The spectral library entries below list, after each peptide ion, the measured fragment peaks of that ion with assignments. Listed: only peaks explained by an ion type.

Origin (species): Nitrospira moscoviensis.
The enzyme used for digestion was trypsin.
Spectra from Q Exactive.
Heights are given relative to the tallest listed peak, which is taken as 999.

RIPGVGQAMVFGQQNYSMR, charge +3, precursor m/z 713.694
155.081 96 int. PG
157.109 118 y(1)-18
158.092 96 y(1)-17
175.119 761 y(1)
183.150 319 int. IP-28
186.088 384 int. GQ
205.097 152 int. FG
211.145 165 int. IP
242.198 99 a(2)
243.110 104 int. QN
257.124 84 int. QQ
270.192 127 b(2)
306.160 144 y(2)
354.713 134 b(7)^2
390.232 528 b(8)^2
393.191 493 y(3)
523.336 343 b(5)
556.257 283 y(4)
580.361 124 b(6)
670.299 458 y(5)
708.415 471 b(7)
751.462 311 a(8)
779.454 999 b(8)
781.333 142 y(6)-17
798.354 372 y(6)
882.503 414 a(9)
910.498 770 b(9)
926.406 265 y(7)
966.416 114 y(8)-17
981.569 497 a(10)
983.431 946 y(8)
1009.572 369 b(10)
1113.478 93 y(9)-17
1130.508 953 y(9)
1229.582 350 y(10)
1360.613 84 y(11)
Confidence: 99%

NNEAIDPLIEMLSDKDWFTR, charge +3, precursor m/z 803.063
175.120 402 y(1)
183.150 518 int. PL-28
185.092 122 int. DP-28
185.129 145 int. AI
199.181 184 int. LI-28
201.124 127 int. LS
211.145 692 int. PL
212.067 754 b(2)-17
213.087 179 int. DP
215.139 166 int. IE-28
227.176 160 int. LI
229.094 999 b(2)
229.118 150 int. ID
243.133 181 int. IE
244.093 197 int. NE
300.155 167 int. AID
315.131 165 int. NEA
324.229 216 int. PLI
326.172 748 int. IDP
341.109 675 b(3)-17
358.136 541 b(3)
374.174 95 int. IEM
412.147 290 b(4)-17
423.237 170 y(3)
429.171 145 b(4)
439.256 232 int. IDPL
453.273 263 int. PLIE
584.310 180 int. PLIEM
609.316 925 y(4)
714.344 97 y(11)^2
724.340 225 y(5)
770.877 199 y(12)^2
852.438 562 y(6)
875.947 506 y(14)^2
933.458 198 y(15)^2
967.463 178 y(7)
1054.497 759 y(8)
1167.583 517 y(9)
1298.625 450 y(10)
1409.647 119 y(11)-18
1410.645 121 y(11)-17
1427.666 759 y(11)
1540.747 336 y(12)
1750.882 129 y(14)
Confidence: 99%

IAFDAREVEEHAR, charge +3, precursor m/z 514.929
110.072 691 imm. H
112.088 100 imm. R-17
120.081 999 imm. F
157.134 493 a(2)
158.093 138 y(1)-17
175.119 951 y(1)
185.129 238 b(2)
246.156 95 y(2)
383.218 126 y(3)
548.779 636 y(9)^2
679.828 275 y(11)^2
715.348 397 y(12)^2
869.407 105 y(7)
Confidence: 99%

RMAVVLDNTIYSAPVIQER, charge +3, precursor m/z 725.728
158.093 127 y(1)-17
169.097 100 int. AP
169.133 196 int. PV-28
171.113 79 int. AV
175.119 576 y(1)
187.145 96 int. TI-28
197.128 155 int. PV
215.139 175 int. TI
230.078 75 int. DN
304.162 94 y(2)
491.762 184 b(9)-18^2
500.769 106 b(9)^2
545.307 150 y(4)
557.324 277 b(5)
644.371 102 y(5)
670.410 204 b(6)
741.429 999 y(6)
785.431 423 b(7)
812.464 229 y(7)
972.533 169 a(9)
982.517 291 b(9)-18
1000.528 359 b(9)
1062.561 746 y(9)
1085.615 168 a(10)
1113.604 143 b(10)
Confidence: 99%